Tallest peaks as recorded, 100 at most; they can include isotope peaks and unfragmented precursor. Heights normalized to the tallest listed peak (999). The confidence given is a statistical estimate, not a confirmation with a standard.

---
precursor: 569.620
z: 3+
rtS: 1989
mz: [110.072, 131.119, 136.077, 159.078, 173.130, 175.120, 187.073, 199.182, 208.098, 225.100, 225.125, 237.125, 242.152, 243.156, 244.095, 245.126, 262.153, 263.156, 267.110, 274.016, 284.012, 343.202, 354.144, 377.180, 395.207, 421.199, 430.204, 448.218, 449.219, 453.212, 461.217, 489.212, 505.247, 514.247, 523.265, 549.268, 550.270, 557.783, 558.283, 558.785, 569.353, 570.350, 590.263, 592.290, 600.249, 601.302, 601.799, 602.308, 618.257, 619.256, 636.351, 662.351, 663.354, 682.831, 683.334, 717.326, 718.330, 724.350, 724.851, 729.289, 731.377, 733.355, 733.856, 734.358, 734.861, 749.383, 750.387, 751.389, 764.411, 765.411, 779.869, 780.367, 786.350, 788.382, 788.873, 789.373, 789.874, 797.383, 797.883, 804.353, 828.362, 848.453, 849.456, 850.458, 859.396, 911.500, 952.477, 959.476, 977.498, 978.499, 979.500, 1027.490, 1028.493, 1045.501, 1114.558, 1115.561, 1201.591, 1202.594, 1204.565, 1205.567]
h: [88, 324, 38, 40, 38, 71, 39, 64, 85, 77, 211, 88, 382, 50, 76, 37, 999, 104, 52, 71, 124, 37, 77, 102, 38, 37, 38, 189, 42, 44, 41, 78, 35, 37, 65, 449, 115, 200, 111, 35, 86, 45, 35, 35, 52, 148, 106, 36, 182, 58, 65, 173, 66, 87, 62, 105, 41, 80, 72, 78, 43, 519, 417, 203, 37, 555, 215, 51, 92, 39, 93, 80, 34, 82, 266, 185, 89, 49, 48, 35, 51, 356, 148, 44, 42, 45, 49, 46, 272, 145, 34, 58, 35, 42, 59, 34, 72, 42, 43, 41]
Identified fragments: H immonium (110.072), Y immonium (136.077), internal AD-CO (159.078), y1 (175.120), internal AD (187.073), internal SH (225.100), b2-NH3 (225.125), b2 (242.152), b2 isotope (243.156), y2-NH3 (245.126), y2 (262.153), y2 isotope (263.156), internal HE (267.110), b3 (343.202), internal SHE (354.144), y3 (377.180), b7-H2O^2+ (421.199), b7^2+ (430.204), y4 (448.218), y4 isotope (449.219), internal SHEV (453.212), internal TYSH (489.212), b9-H2O^2+ (514.247), y5 (549.268), y5 isotope (550.270), y10^2+ (557.783), y10^2+ isotope (558.283), y10^2+ 2nd isotope (558.785), y11-H2O^2+ (592.290), y11^2+ (601.302), y11^2+ isotope (601.799), y6 (662.351), y6 isotope (663.354), y12^2+ (682.831), y12^2+ isotope (683.334), y13-H2O^2+ (724.350), y13-H2O^2+ isotope (724.851), y7-H2O (731.377), y13^2+ (733.355), y13^2+ isotope (733.856), y13^2+ 2nd isotope (734.358), y13^2+ 3rd isotope (734.861), y7 (749.383), y7 isotope (750.387), y7 2nd isotope (751.389), y14-H2O^2+ (788.382), y14-NH3^2+ (788.873), y14-NH3^2+ isotope (789.373), y14-NH3^2+ 2nd isotope (789.874), y14^2+ (797.383), y14^2+ isotope (797.883), y8 (848.453), y8 isotope (849.456), y8 2nd isotope (850.458), b7 (859.396), y9 (977.498), y9 isotope (978.499), y9 2nd isotope (979.500), b9-H2O (1027.490), b9-H2O isotope (1028.493), b9 (1045.501), y10 (1114.558), y10 isotope (1115.561), y11 (1201.591), y11 isotope (1202.594)
Best candidate: LQTYSHEVSLTADSR (confidence 0.99)
Chemical formula: C72H115N21O27
Calculated monoisotopic mass: 1705.8271 Da
Explained intensity: 78%
Precursor neutral mass: 1705.838 Da
Residues the ladder does not order: none

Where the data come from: The sample was taken from Homo sapiens. Fragmentation was done with HCD.